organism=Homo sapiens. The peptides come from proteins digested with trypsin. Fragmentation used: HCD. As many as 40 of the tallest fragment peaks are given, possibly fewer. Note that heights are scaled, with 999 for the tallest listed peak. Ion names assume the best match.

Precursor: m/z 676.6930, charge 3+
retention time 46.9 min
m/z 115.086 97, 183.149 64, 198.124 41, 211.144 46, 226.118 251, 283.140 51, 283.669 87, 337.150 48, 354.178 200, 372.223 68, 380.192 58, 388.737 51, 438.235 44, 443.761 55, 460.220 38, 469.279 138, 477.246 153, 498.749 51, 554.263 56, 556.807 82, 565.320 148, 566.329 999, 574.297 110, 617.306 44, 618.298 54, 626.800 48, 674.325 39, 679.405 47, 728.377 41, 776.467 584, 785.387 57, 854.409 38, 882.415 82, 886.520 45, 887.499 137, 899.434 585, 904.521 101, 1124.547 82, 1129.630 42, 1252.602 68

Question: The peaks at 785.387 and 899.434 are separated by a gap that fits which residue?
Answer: Measured gap 114.047 versus residue mass 114.043: a match to asparagine (N).

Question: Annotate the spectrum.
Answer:
- 372.223: y4
- 469.279: y5
- 566.329: y6
- 283.669: y6^2+
- 679.405: y7
- 776.467: y8
- 388.737: y8^2+
- 904.521: y9
- 1129.630: y11
- 565.320: y11^2+
- 226.118: b2
- 283.140: b3
- 380.192: b4
- 477.246: b5
- 574.297: b6
- 728.377: b8
- 785.387: b9
- 899.434: b10
- 1124.547: b12
- 1252.602: b13
- 887.499: y9-17
- 556.807: y11-17^2+
- 460.220: b5-17
- 882.415: b10-17
- 198.124: a2
- 183.149: int. PL-28
- 211.144: int. PL
- 354.178: int. PQQ

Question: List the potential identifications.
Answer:
1) PQGPPPPGGNPQQPLPPPAGK	confident, 99%